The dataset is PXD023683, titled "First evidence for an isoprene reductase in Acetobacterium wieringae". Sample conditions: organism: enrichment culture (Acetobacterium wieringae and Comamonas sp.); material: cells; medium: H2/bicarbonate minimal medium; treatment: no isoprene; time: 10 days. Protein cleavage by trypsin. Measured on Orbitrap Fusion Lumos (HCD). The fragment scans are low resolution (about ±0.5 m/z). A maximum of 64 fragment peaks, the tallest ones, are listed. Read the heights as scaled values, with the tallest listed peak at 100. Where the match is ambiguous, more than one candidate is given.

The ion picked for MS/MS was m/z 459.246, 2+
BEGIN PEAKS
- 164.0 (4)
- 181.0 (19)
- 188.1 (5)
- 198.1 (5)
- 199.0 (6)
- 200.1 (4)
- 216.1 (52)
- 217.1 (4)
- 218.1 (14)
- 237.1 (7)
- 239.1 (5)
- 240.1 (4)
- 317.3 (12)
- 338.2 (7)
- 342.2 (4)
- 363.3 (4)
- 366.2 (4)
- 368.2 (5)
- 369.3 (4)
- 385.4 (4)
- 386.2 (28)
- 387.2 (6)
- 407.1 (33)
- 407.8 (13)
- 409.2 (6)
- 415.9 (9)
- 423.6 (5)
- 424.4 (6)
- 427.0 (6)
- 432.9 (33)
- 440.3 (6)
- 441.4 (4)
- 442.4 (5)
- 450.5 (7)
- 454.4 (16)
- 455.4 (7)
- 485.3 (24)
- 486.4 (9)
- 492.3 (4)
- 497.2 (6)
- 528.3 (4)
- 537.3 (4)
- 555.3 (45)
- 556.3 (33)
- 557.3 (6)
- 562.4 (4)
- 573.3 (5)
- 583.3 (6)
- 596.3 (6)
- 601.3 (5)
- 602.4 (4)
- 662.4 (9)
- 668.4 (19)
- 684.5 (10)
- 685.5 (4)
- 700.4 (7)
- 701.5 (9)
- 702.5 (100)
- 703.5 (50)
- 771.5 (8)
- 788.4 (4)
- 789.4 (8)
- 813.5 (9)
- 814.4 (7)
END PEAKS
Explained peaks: 218.1: y2 +AK, 317.3: y3 +V, 454.4: y4 +H, 555.3: y5 +T, 702.5: y6 +F, 415.9: y7²⁺ +Q, 216.1: b2 +SQ, 363.3: b3 +F, 601.3: b5 +TH, 700.4: b6 +V, 771.5: b7 +A, 386.2: b7²⁺, 684.5: y6-H2O, 813.5: y7-NH3, 198.1: b2-H2O, 199.0: b2-NH3, 583.3: b5-H2O, 188.1: a2, 703.5: y6 M+1
Top candidate: SQFTHVAK 99%
Mods: none | Formula: C41H64N12O12 | Backbone bonds with an ion: 7 of 7 | Residues whose order the peaks leave open: none